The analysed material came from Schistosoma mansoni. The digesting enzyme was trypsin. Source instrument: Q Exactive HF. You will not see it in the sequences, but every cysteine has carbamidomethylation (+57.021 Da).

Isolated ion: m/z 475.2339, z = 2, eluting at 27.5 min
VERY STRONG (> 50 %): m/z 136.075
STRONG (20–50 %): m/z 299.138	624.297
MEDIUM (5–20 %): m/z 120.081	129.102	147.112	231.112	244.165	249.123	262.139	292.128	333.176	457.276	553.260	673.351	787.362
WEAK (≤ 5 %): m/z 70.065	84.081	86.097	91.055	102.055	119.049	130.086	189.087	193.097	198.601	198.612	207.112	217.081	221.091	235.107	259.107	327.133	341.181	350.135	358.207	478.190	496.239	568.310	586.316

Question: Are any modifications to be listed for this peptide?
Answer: No, none to report.

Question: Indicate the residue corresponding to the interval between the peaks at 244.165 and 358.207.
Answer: Observed difference: 114.042. Matching residue: asparagine (N). Residue mass: 114.043.

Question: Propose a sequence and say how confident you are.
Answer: {"EFSEVNPK": "very high"}

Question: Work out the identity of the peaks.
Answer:
  244.17 y2
  673.35 y6
  120.08 immonium F
  147.11 y1
  457.28 y4
  249.12 a2
  129.10 y1-H2O
  358.21 y3
  84.08 immonium K-NH3
  130.09 y1-NH3
  102.06 a1
  70.07 immonium P
  568.31 y5-H2O
  341.18 y3-NH3
  586.32 y5
  259.11 b2-H2O
Looks chimeric with: YYAGYADK, 2+, precursor 475.72. Ions: y2 262.14, b2 327.13, y3 333.18, y4 496.24, y5 553.26, y6 624.30, y7 787.36